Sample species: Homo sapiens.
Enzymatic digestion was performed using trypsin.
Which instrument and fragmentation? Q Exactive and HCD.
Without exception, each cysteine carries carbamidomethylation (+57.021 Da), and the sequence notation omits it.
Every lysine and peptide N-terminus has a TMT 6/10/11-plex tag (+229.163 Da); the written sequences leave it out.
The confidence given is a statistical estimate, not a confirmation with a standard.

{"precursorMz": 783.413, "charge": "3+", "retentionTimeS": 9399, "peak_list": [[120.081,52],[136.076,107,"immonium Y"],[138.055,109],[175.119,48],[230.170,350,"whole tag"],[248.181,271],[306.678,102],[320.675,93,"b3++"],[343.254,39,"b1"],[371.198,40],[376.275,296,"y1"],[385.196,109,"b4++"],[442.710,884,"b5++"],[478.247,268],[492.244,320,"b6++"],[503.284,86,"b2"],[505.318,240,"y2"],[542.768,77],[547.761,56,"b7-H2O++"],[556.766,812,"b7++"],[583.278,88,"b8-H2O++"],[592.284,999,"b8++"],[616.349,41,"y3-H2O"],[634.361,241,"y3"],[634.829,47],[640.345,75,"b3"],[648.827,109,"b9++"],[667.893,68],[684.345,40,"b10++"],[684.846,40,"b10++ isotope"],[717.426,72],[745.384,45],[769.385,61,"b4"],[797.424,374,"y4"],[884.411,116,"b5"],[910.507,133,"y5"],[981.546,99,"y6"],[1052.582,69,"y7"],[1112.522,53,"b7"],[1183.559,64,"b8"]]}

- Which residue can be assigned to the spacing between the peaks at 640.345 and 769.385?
  For a gap of 129.040, the match is glutamate (E), with residue mass 129.043.

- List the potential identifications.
    LCHEDVEALAAIYEEK (very strong)

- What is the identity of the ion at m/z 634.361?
  The peak at m/z 634.361 belongs to y3, i.e. the last 3 residues (EEK), charge 1+.

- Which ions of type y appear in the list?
  y1, y2, y3, y4, y5, y6 and y7.

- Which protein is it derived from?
  Death-associated protein kinase 3 (DAPK3, O43293), residues 348 to 363.

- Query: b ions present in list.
  b1, b2, b3, b4, b5, b6, b7, b8, b9 and b10.